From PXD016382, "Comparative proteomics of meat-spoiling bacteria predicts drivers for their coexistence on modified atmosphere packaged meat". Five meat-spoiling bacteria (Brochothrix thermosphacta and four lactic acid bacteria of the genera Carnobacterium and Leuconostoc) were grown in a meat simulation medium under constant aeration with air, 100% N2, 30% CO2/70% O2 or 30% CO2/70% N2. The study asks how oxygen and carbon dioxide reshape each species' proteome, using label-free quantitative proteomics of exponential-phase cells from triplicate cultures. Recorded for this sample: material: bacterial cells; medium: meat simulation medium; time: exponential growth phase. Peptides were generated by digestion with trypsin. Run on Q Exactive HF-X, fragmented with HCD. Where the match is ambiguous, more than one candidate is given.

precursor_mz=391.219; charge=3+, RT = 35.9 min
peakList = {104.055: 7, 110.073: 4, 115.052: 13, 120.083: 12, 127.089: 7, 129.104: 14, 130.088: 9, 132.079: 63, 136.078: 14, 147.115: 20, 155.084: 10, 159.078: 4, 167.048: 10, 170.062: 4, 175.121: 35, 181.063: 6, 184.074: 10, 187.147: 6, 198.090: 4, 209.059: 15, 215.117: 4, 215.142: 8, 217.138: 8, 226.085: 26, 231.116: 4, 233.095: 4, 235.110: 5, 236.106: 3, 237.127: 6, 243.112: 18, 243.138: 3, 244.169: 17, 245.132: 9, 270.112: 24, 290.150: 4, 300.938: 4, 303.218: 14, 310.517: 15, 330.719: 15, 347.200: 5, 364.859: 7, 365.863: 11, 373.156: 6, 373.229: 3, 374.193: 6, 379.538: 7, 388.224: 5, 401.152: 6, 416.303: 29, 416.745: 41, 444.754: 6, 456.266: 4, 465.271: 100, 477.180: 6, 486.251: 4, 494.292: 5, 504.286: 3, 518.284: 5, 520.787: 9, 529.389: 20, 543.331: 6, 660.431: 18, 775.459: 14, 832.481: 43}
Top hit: NQPGDMLLKR
Probability correct: 0.99
Also possible: none
Modifications: none; Formula: C49H86N16O15S; Calculated monoisotopic mass: 1170.6179 Da; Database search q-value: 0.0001; Observed mass: 1170.635 Da
What each peak is: 104.055 [imm. M] | 127.089 [PG-CO internal] | 155.084 [PG internal] | 175.121 [y1] | 215.117 [a2] | 226.085 [b2-NH3] | 243.112 [b2] | 270.112 [PGD internal] | 303.218 [y2] | 310.517 [y8³⁺] | 330.719 [y5²⁺] | 401.152 [PGDM internal] | 416.303 [y3] | 416.745 [y7²⁺] | 456.266 [y8-H2O²⁺] | 465.271 [y8²⁺] | 520.787 [y9-NH3²⁺] | 529.389 [y4] | 660.431 [y5] | 775.459 [y6] | 832.481 [y7]